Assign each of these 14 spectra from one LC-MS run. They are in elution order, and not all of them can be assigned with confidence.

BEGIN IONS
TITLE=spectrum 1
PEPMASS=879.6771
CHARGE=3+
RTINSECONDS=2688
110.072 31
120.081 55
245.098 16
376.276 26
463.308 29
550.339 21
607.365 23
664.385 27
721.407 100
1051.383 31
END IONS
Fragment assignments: 376.276 [y1 +K[TMT6plex]], 463.308 [y2 +S], 550.339 [y3 +S], 607.365 [y4 +G], 664.385 [y5 +G], 721.407 [y6 +G], 110.072 [Imm-H], 120.081 [Imm-F]
Call: [Acetyl]-M[Oxidation]HGHGGYDS[Phospho]DFSDDEQGGGSSK[TMT6plex]
Confidence: 0.40
Alternative assignments: [Acetyl]-M[Oxidation]HGHGGYDSDFS[Phospho]DDEQGGGSSK[TMT6plex] (prob. 0.40); [Acetyl]-M[Oxidation]HGHGGY[Phospho]DSDFSDDEQGGGSSK[TMT6plex] (prob. 0.10)
The fragments leave the site open.

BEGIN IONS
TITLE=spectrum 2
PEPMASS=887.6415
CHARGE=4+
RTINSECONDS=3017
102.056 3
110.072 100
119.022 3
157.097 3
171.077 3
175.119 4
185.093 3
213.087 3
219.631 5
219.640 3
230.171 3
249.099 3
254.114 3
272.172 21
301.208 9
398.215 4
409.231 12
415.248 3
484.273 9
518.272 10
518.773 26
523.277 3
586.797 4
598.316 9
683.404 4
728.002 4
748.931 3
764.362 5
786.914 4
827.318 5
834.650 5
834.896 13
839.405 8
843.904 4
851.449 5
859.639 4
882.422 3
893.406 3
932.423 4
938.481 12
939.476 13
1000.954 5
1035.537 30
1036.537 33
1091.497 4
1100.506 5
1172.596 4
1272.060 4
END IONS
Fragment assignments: 175.119 [y1 +R], 272.172 [y2 +P], 409.231 [y3 +H], 523.277 [y4 +N], 851.449 [y7 +SLQ], 938.481 [y8 +S], 1035.537 [y9 +P], 518.272 [y9++], 1172.596 [y10 +H], 586.797 [y10++], 301.208 [b1 +[TMT6plex]-A], 415.248 [b2 +N], 484.273 [b3-H3PO4], 598.316 [b4-H3PO4], 893.406 [b6-NH3], 157.097 [int PS-CO], 185.093 [int PS], 102.056 [Imm-E], 110.072 [Imm-H], 230.171 [tag ion], 1036.537 [y9 M+1]
Call: [TMT6plex]-ANS[Phospho]NLTLTDTEHENT[Phospho]ETDHPSSLQNHPR
Confidence: 0.20
Alternative assignments: [TMT6plex]-ANS[Phospho]NLTLTDT[Phospho]EHENTETDHPSSLQNHPR (prob. 0.20); [TMT6plex]-ANS[Phospho]NLTLTDTEHENTET[Phospho]DHPSSLQNHPR (prob. 0.15); [TMT6plex]-ANS[Phospho]NLT[Phospho]LTDTEHENTETDHPSSLQNHPR (prob. 0.15); something unlisted (prob. 0.30)
The fragments leave the site open.

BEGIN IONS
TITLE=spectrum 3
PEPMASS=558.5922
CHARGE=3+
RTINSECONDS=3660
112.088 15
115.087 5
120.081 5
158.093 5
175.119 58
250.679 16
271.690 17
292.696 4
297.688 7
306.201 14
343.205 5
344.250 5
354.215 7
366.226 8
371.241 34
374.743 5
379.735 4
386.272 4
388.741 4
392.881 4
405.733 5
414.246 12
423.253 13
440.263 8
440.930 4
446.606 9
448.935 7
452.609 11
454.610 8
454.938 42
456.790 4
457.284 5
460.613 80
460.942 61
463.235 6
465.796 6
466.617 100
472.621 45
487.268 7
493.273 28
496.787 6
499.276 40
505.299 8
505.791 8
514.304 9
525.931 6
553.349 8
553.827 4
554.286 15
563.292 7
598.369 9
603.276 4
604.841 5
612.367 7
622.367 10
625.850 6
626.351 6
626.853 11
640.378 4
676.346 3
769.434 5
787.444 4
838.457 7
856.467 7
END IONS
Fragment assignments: no assignments
Call: no peptide assigned

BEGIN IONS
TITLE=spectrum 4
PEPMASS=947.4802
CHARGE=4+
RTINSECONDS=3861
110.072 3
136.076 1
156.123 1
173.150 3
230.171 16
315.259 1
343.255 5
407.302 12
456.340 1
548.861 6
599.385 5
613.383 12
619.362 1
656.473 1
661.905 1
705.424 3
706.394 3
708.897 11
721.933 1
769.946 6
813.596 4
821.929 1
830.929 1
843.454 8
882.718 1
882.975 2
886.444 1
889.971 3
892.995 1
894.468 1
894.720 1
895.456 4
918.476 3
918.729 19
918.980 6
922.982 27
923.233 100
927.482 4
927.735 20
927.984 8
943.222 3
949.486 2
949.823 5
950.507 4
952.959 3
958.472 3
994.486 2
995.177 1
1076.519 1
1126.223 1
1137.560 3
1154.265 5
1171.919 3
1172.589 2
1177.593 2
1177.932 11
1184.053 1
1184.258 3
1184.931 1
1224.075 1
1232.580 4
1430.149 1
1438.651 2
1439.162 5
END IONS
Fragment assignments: 619.362 [y3 +K[TMT6plex]QD], 706.394 [y4 +S], 843.454 [y5 +H], 958.472 [y6 +D], 708.897 [y8++ +TK[TMT6plex]], 830.929 [y10++ +ED], 895.456 [y11++ +E], 952.959 [y12++ +D], 343.255 [b1 +[TMT6plex]-L], 456.340 [b2 +L], 813.596 [b3 +K[TMT6plex]], 407.302 [b3++], 548.861 [b6++ +PGE], 613.383 [b7++ +E], 661.905 [b8++ +P], 705.424 [b9++ +S], 769.946 [b10++ +E], 821.929 [y10-H2O++], 886.444 [y11-H2O++], 994.486 [y13-H3PO4++], 1184.053 [y16-H3PO4++], 1232.580 [y17-H3PO4++], 1438.651 [y21-H3PO4++], 892.995 [b12-H3PO4++], 950.507 [b13-H3PO4++], 315.259 [a1], 922.982 [parent-H3PO4++++], 943.222 [parent-NH3++++], 110.072 [Imm-H], 136.076 [Imm-Y], 230.171 [tag ion], 923.233 [parent-H3PO4++++ M+1], 1439.162 [y21-H3PO4++ M+1]
Call: [TMT6plex]-LLK[TMT6plex]PGEEPSEYT[Phospho]DEEDTK[TMT6plex]DHSK[TMT6plex]QD
Confidence: 0.98

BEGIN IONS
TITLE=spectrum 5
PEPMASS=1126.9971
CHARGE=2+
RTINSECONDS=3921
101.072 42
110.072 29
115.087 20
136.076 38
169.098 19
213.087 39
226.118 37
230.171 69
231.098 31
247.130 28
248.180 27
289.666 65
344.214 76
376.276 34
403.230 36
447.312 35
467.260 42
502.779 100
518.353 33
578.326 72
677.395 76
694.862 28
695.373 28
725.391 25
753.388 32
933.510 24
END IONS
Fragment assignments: no assignments
Call: unassigned

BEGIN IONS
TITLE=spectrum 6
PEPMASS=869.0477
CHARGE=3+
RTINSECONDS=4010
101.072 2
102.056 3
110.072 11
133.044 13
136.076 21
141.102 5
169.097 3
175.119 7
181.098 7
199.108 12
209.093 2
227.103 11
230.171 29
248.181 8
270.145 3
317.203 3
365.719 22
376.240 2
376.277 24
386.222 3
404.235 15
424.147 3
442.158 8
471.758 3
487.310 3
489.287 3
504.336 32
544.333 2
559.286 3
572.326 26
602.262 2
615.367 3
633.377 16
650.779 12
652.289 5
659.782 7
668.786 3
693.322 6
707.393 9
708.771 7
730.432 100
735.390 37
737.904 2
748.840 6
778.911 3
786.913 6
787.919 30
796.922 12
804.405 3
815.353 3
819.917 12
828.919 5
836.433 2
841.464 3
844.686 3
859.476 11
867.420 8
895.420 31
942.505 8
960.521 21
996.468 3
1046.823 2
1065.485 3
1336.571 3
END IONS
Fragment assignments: 376.277 [y1 +K[TMT6plex]], 504.336 [y2 +Q], 633.377 [y3 +E], 730.432 [y4 +P], 365.719 [y4++], 859.476 [y5 +E], 960.521 [y6 +T], 317.203 [b1 +[TMT6plex]-S], 404.235 [b2 +S], 572.326 [b4 +PA], 735.390 [b5 +Y], 895.420 [b6 +C[Carbamidomethyl]], 996.468 [b7 +T], 487.310 [y2-NH3], 615.367 [y3-H2O], 841.464 [y5-H2O], 942.505 [y6-H2O], 471.758 [y6-H2O++], 386.222 [b2-H2O], 1065.485 [b8-H3PO4], 376.240 [a2], 544.333 [a4], 707.393 [a5], 867.420 [a6], 141.102 [int PA-CO], 169.097 [int PA], 199.108 [int EP-CO], 209.093 [int EP-H2O], 227.103 [int EP], 101.072 [Imm-Q], 102.056 [Imm-E], 133.044 [Imm-C(cam)], 136.076 [Imm-Y], 230.171 [tag ion]
Call: [TMT6plex]-SSPAYC[Carbamidomethyl]TS[Phospho]SS[Phospho]DITEPEQK[TMT6plex]
Confidence: 0.35
Alternative assignments: [TMT6plex]-SSPAYC[Carbamidomethyl]TS[Phospho]S[Phospho]SDITEPEQK[TMT6plex] (prob. 0.30); [TMT6plex]-SSPAYC[Carbamidomethyl]TSS[Phospho]S[Phospho]DITEPEQK[TMT6plex] (prob. 0.20); something unlisted (prob. 0.15)
The fragments leave the site open.

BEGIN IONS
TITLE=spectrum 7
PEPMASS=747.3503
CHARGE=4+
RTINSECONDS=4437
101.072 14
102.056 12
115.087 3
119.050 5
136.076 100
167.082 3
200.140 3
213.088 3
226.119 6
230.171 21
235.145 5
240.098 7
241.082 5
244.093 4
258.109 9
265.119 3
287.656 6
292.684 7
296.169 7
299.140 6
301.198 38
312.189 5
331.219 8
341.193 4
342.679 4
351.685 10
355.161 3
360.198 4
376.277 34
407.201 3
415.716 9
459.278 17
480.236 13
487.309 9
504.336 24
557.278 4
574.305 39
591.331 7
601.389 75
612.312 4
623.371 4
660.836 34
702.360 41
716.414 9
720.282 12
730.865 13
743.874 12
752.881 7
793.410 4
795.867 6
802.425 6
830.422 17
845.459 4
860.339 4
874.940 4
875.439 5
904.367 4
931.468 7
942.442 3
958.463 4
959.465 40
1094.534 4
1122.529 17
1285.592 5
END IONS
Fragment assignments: no assignments
Call: no reliable match

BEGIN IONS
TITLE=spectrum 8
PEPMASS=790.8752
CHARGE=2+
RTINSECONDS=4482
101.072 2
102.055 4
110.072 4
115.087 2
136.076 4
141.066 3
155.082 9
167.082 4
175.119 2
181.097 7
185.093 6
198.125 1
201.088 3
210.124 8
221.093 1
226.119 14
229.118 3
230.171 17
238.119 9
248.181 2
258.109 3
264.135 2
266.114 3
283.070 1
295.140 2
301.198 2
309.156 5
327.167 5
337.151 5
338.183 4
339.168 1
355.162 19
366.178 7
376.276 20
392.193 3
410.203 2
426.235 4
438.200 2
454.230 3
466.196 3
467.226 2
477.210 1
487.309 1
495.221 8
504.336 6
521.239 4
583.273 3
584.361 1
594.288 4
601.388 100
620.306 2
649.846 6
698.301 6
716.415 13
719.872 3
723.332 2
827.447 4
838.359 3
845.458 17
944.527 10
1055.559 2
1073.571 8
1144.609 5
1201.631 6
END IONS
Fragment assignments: no assignments
Call: no confident match

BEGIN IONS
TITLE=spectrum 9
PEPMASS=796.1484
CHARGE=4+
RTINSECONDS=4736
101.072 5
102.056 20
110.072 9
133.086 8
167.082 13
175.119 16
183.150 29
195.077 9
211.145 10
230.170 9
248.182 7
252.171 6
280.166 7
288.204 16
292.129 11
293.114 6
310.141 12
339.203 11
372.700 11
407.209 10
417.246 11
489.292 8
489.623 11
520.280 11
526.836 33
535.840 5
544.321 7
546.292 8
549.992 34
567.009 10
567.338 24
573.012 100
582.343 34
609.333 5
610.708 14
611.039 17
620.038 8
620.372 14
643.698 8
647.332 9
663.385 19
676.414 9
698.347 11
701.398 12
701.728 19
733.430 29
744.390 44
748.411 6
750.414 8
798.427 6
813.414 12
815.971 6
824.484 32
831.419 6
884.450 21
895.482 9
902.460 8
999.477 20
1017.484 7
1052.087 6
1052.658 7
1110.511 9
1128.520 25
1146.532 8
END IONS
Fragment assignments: 175.119 [y1 +R], 288.204 [y2 +L], 417.246 [y3 +E], 546.292 [y4 +E], 647.332 [y5 +T], 744.390 [y6 +P], 372.700 [y6++], 535.840 [b5++], 676.414 [b8++ +PPS], 733.430 [b9++ +N], 489.292 [b9+++], 813.414 [y7-H3PO4], 407.209 [y7-H3PO4++], 884.450 [y8-H3PO4], 999.477 [y9-H3PO4], 1128.520 [y10-H3PO4], 1052.658 [b5-H2O], 526.836 [b5-H2O++], 824.484 [b11-H3PO4++], 102.056 [Imm-E], 230.170 [tag ion], 489.623 [b9+++ M+1]
Call: [TMT6plex]-ERPK[TMT6plex]TPPSNLS[Phospho]PIEDAS[Phospho]PTEELR
Confidence: 0.98

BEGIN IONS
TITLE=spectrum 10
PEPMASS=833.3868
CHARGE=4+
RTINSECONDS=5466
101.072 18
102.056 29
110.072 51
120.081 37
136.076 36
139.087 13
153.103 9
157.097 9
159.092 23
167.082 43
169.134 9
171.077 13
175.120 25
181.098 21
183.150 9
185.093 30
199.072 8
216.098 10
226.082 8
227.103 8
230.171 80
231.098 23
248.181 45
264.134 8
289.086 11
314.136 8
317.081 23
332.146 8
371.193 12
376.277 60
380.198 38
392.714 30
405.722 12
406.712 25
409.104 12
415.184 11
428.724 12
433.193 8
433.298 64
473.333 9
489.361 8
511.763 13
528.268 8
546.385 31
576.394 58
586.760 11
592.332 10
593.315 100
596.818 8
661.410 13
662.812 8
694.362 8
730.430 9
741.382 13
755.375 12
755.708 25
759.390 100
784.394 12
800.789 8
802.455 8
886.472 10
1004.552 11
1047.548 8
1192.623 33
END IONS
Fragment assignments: no assignments
Call: no confident match

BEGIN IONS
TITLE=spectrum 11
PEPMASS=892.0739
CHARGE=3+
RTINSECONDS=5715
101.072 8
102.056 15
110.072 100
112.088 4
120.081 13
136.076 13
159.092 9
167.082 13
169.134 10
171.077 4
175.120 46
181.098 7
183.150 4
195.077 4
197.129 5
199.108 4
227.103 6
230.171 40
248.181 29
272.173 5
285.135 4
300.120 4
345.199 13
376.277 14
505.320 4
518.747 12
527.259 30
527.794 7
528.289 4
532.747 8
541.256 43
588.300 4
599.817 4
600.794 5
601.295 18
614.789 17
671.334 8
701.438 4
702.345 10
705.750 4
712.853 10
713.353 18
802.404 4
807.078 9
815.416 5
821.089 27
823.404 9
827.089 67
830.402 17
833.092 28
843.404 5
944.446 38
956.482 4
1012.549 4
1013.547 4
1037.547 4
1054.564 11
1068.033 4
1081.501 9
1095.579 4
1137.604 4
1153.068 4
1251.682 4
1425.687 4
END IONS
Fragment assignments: 175.120 [y1 +R], 345.199 [b1 +[TMT6plex]-D], 588.300 [b3 +GW], 702.345 [b4 +N], 830.402 [b5 +Q], 944.446 [b6 +N], 1081.501 [b7 +H], 541.256 [b7++], 614.789 [b8++ +F], 671.334 [b9++ +I], 1054.564 [y9-H3PO4], 532.747 [b7-NH3++], 712.853 [b10-H3PO4++], 802.404 [a5], 169.134 [int PV-CO], 197.129 [int PV], 285.135 [int HF], 101.072 [Imm-Q], 102.056 [Imm-E], 110.072 [Imm-H], 112.088 [Imm-R-NH3], 120.081 [Imm-F], 159.092 [Imm-W], 230.171 [tag ion]
Call: [TMT6plex]-DGWNQNHFIT[Phospho]PVS[Phospho]TLERDR
Confidence: 0.60
Alternative assignments: [TMT6plex]-DGWNQNHFIT[Phospho]PVST[Phospho]LERDR (prob. 0.40)
The fragments leave the site open.

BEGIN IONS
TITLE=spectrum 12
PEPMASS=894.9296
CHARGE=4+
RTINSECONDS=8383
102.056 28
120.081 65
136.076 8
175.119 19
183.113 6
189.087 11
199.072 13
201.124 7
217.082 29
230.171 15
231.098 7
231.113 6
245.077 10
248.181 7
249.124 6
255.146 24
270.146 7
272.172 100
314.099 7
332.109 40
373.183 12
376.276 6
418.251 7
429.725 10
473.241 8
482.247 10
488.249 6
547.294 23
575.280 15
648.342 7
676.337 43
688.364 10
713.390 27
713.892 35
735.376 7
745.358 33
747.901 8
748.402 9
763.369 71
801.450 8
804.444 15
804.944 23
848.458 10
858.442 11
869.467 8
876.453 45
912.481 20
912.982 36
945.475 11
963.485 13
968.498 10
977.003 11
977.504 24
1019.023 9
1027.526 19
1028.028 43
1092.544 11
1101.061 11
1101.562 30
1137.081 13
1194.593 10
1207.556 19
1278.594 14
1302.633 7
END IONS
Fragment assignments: 175.119 [y1 +R], 272.172 [y2 +P], 488.249 [y4 +SE], 575.280 [y5 +S], 688.364 [y6 +L], 801.450 [y7 +L], 713.390 [y12++], 418.251 [b2 +[TMT6plex]-ST], 547.294 [b3 +E], 676.337 [b4 +E], 763.369 [b5 +S], 876.453 [b6 +L], 963.485 [b7 +S], 1207.556 [b9 +ED], 1278.594 [b10 +A], 255.146 [y2-NH3], 912.481 [y8-H2O], 747.901 [y13-H3PO4++], 804.444 [y14-H3PO4++], 977.003 [y17-H3PO4++], 1027.526 [y18-H3PO4++], 1101.061 [y19-H3PO4++], 745.358 [b5-H2O], 858.442 [b6-H2O], 945.475 [b7-H2O], 648.342 [a4], 735.376 [a5], 848.458 [a6], 183.113 [int SL-H2O], 189.087 [int ES-CO], 199.072 [int ES-H2O], 201.124 [int SL], 217.082 [int ES], 231.098 [int TE], 231.113 [int FT-H2O], 245.077 [int ED], 249.124 [int FT], 314.099 [int SED-H2O], 332.109 [int SED], 102.056 [Imm-E], 120.081 [Imm-F], 230.171 [tag ion], 713.892 [y12++ M+1], 748.402 [y13-H3PO4++ M+1], 804.944 [y14-H3PO4++ M+1], 977.504 [y17-H3PO4++ M+1], 1028.028 [y18-H3PO4++ M+1]
Call: [TMT6plex]-STEESLSEDAFTESELS[Phospho]PIREELLSSEPR
Confidence: 0.99

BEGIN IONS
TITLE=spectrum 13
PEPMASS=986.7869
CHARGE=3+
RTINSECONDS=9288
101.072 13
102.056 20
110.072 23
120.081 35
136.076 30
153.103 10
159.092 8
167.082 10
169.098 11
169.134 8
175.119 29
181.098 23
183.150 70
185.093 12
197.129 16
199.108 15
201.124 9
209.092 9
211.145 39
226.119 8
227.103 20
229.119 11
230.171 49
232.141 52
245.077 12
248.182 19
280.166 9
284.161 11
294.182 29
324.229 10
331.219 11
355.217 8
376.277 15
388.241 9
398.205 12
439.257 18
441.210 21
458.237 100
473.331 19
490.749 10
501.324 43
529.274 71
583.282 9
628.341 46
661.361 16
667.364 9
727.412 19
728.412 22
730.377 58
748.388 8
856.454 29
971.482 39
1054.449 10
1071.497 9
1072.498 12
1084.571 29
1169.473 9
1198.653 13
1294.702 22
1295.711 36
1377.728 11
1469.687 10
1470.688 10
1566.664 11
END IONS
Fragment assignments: 175.119 [y1 +R], 232.141 [y2 +G], 181.098 [y3++ +E], 458.237 [y4 +P], 529.274 [y5 +A], 628.341 [y6 +V], 727.412 [y7 +V], 856.454 [y8 +E], 971.482 [y9 +D], 1084.571 [y10 +L], 1294.702 [y12 +PL], 331.219 [b1 +[TMT6plex]-T], 388.241 [b2 +G], 501.324 [b3 +L], 661.361 [b4 +C[Carbamidomethyl]], 1054.449 [b7 +S[Phospho]PE], 1169.473 [b8 +D], 441.210 [y4-NH3], 730.377 [b5-H3PO4], 1071.497 [b8-H3PO4], 1566.664 [b12-H3PO4], 473.331 [a3], 169.098 [int AP], 183.150 [int PL-CO], 199.108 [int PE-CO], 201.124 [int SL], 209.092 [int PE-H2O], 211.145 [int PL], 227.103 [int PE], 229.119 [int LD], 245.077 [int ED], 324.229 [int PLL], 439.257 [int PLLD], 667.364 [int PLLDEV], 102.056 [Imm-E], 230.171 [tag ion]
Call: [TMT6plex]-TGLC[Carbamidomethyl]S[Phospho]PEDNSLT[Phospho]PLLDEVVAPEGR
Confidence: 0.80
Alternative assignments: [TMT6plex]-TGLC[Carbamidomethyl]S[Phospho]PEDNS[Phospho]LTPLLDEVVAPEGR (prob. 0.20)
The fragments leave the site open.

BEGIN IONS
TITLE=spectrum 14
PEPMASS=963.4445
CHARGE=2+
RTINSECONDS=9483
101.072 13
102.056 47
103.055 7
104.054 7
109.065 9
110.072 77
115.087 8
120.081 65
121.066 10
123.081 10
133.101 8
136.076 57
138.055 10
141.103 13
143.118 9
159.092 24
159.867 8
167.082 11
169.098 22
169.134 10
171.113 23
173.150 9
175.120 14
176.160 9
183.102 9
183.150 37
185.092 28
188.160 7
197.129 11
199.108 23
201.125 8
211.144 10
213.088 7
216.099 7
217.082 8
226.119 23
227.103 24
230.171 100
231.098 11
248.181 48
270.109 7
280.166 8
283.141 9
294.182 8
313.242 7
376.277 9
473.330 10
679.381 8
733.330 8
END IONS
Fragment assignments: no assignments
Call: unidentified

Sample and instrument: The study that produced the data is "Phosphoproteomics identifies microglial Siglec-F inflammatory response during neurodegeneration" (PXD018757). Organism of origin: Mus musculus. Proteins were digested with trypsin. Dissociation method: HCD.